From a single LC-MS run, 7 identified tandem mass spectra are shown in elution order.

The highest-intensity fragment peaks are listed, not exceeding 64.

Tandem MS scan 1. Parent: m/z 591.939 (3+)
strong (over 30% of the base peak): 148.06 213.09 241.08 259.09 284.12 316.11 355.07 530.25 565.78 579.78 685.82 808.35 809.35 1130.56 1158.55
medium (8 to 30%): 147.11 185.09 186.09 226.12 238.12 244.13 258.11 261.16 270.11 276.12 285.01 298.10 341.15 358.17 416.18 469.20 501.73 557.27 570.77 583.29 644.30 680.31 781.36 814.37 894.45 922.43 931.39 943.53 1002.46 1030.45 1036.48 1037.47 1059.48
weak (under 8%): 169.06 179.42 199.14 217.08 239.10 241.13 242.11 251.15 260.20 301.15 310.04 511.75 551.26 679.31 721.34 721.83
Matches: {"KGDDQSRQSGVPDAGQE": "confident"}
Modifications: none | Molecular formula: C69H112N24O31 | Order taken from the database: K1-D3, Q5-S9, P12-D13
Labelled peaks: b13^2 = 685.82, b11^2 = 579.78, PD internal = 213.09, y2-17 = 259.09, y1 = 148.06, b11 = 1158.55, a11 = 1130.56, b10^2 = 530.25, b3-17 = 284.12, y3-17 = 316.11, PDAG internal = 341.15, GQ internal = 186.09, y2-18 = 258.11, b11-18^2 = 570.77, PD-28 internal = 185.09, b10 = 1059.48, b4 = 416.18, SGV-18 internal = 226.12, y2 = 276.12, SGV internal = 244.13, b9 = 1002.46, PDAGQ internal = 469.20, b9^2 = 501.73, b14^2 = 721.34, b3 = 301.15

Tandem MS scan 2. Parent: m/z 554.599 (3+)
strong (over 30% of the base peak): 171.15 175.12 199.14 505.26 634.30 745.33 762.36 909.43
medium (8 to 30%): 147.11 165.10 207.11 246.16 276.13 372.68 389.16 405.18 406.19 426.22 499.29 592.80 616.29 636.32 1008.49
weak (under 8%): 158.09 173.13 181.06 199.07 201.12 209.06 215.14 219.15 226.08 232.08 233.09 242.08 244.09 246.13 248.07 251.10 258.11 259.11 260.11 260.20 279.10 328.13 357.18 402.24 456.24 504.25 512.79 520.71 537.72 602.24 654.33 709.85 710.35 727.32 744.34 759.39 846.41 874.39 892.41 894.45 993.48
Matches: {"ENFSC(cam)LTRLDHNR": "fairly confident"}
Modifications: carbamidomethylation on C5 | Molecular formula: C68H108N24O23S | Order taken from the database: E1-N2, T7-R8, L9-D10, H11-N12
Labelled peaks: y1 = 175.12, y3 = 426.22, y10^2 = 636.32, y9^2 = 592.80, b2-18 = 226.08, y11^2 M+1 = 710.35, y1-17 = 158.09, b12^2 = 744.34, y11^2 = 709.85, y8^2 = 512.79, y5 = 654.33, y7^2 = 456.24, y7-17 = 894.45, b2 = 244.09

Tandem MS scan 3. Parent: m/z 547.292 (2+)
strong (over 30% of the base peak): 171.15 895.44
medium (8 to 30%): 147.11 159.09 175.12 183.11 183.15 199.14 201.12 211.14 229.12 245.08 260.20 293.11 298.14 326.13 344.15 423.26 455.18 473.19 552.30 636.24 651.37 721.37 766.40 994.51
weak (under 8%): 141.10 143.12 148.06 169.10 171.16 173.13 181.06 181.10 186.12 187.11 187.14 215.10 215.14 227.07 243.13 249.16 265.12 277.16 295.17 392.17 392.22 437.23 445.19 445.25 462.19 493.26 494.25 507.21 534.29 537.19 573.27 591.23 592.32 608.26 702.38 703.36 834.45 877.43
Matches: {"VVEDVEYLK": "confident"}
Modifications: none | Molecular formula: C50H80N10O17 | Order taken from the database: none
Labelled peaks: a2 = 171.15, y7 = 895.44, y3 = 423.26, VED internal = 344.15, b2 = 199.14, y1 = 147.11, EDVE internal = 473.19, y2 = 260.20, VE internal = 229.12, VE-28 internal = 201.12, y6 = 766.40, y5 = 651.37, ED internal = 245.08, y4 = 552.30, VED-18 internal = 326.13, y8 = 994.51, EY internal = 293.11, DVEY internal = 507.21, YL-28 internal = 249.16, y7-18 = 877.43, DV internal = 215.10, DV-28 internal = 187.11, y4-18 = 534.29, EY-28 internal = 265.12, YL internal = 277.16, ED-18 internal = 227.07

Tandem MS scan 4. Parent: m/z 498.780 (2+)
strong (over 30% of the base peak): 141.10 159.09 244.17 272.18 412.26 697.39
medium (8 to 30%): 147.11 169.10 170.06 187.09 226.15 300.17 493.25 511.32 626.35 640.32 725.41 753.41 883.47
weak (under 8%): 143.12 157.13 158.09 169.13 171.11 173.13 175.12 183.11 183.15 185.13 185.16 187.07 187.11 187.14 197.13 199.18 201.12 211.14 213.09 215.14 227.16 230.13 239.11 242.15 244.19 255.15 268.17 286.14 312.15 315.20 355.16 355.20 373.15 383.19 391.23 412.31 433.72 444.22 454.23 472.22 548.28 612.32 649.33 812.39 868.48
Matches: {"IWADVPAPK": "confident"}
Modifications: none | Molecular formula: C48H73N11O12 | Source protein: Alpha-aminoadipic semialdehyde dehydrogenase (ALDH7A1, A0A9L0R3Y5) | Protein positions: 128-136 | Order taken from the database: none
Labelled peaks: y2 = 244.17, PA-28 internal = 141.10, y4 = 412.26, y7 = 697.39, imm. W = 159.09, a2 = 272.18, y5 = 511.32, y2-18 = 226.15, y1 = 147.11, y8 = 883.47, y6 = 626.35, b2 = 300.17, PA internal = 169.10, WAD internal = 373.15, ADVP internal = 383.19, ADV internal = 286.14, y2-18 M+1 = 227.16, y3 = 315.20, y8-17^2 = 433.72, VP internal = 197.13, VPA internal = 268.17, DVP internal = 312.15, VP-28 internal = 169.13, WADV internal = 472.22, AD internal = 187.07

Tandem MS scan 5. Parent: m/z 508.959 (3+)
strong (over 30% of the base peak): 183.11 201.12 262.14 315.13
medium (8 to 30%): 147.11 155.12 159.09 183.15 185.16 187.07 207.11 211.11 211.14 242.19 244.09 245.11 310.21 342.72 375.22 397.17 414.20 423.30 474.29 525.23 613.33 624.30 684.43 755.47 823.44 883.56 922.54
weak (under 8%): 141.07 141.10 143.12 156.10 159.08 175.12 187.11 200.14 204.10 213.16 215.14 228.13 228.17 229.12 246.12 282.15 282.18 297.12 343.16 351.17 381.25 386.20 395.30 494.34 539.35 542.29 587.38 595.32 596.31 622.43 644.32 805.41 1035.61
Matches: {"EVADQVKAPLVLKD": "confident"}
Modifications: none | Molecular formula: C68H117N17O22 | Source protein: protein deglycase (PARK7, F6WPB4) | Protein positions: 195-208 | Order taken from the database: E1-V2, A3-V6, K13-D14
Labelled peaks: y2 = 262.14, a2 = 201.12, ADQ internal = 315.13, PLV internal = 310.21, b8-18 = 823.44, y3 = 375.22, y6 = 684.43, VADQ internal = 414.20, y4 = 474.29, b6-18 = 624.30, b5-18 = 525.23, PLVL internal = 423.30, b4-18 = 397.17, y2-17 = 245.11, b2-18 = 211.11, y7 = 755.47, y8 = 883.56, y6^2 = 342.72, APLV internal = 381.25, y5 = 587.38, b3-18 = 282.15, APL internal = 282.18, b2 = 229.12, DQV internal = 343.16

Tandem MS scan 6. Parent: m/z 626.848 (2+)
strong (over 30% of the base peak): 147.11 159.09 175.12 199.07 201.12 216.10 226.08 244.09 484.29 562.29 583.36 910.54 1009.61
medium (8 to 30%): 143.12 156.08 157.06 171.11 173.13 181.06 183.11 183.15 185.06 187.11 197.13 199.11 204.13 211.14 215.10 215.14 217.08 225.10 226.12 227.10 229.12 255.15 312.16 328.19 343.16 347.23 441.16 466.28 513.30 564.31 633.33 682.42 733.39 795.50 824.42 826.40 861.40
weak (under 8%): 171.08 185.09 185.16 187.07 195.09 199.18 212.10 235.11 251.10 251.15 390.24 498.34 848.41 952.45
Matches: {"NEVDLVVHSLK": "confident"}
Modifications: none | Molecular formula: C55H93N15O18 | Source protein: hydroxymethylbilane synthase (HMBS, A0A3Q2H2I1) | Protein positions: 88-98 | Order taken from the database: N1-E2, S9-L10
Labelled peaks: b2 = 244.09, a2 = 216.10, SL internal = 201.12, y8 = 910.54, y1 = 147.11, y4 = 484.29, b2-18 = 226.08, y9 = 1009.61, y5 = 583.36, b3 = 343.16, y7 = 795.50, y6 = 682.42, HS internal = 225.10, y3 = 347.23, SL-18 internal = 183.11, VDL internal = 328.19, EV internal = 229.12, SL-28 internal = 173.13, b4-17 = 441.16, y4-18 = 466.28, VD-28 internal = 187.11, VD internal = 215.10

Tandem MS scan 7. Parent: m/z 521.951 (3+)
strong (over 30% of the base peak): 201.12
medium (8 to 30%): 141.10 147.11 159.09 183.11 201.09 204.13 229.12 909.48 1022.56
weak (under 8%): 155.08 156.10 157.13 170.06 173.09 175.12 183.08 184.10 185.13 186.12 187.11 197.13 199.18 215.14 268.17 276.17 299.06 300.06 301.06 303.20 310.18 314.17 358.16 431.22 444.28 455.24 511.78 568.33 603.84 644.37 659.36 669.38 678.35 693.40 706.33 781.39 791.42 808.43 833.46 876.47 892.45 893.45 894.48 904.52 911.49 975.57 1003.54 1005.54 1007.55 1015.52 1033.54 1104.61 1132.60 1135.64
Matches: {"DLEALITDRSFVGK": "confident"}
Modifications: none | Molecular formula: C69H114N18O23 | Source protein: Phosphoglucomutase-1 (PGM1, F6X8Q2) | Protein positions: 444-457 | Order taken from the database: D1-L2, R9-F11
Labelled peaks: a2 = 201.12, y8 = 909.48, y2 = 204.13, y9 = 1022.56, b2 = 229.12, EA internal = 201.09, y1 = 147.11, y9^2 = 511.78, EA-28 internal = 173.09, AL-28 internal = 157.13, y6 = 693.40, y9-17 = 1005.54, LEA internal = 314.17, AL internal = 185.13, y3 = 303.20, y11^2 = 603.84, EA-18 internal = 183.08, IT internal = 215.14, y2-18 = 186.12, y7 = 808.43, y10^2 = 568.33, b3 = 358.16, y8^2 = 455.24, y10 = 1135.64, y2-17 = 187.11, y12-18^2 = 659.36, IT-18 internal = 197.13, y8-17 = 892.45

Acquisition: Sample species: Equus caballus. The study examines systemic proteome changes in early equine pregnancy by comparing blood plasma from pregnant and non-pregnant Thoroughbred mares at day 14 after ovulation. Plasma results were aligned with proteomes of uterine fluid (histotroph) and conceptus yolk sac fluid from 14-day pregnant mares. Plasma lysed in Na2CO3 with inhibitors, sonicated, urea/thiourea denatured, reduced (DTT), alkylated (iodoacetamide), Lys-C/trypsin digested, lipids precipitated with formic acid, desalted; processed in batches of 12; LC-MS/MS on Orbitrap (Exactive Plus / Exploris 480). Peptides were generated by digestion with trypsin. MS/MS fragmentation: HCD.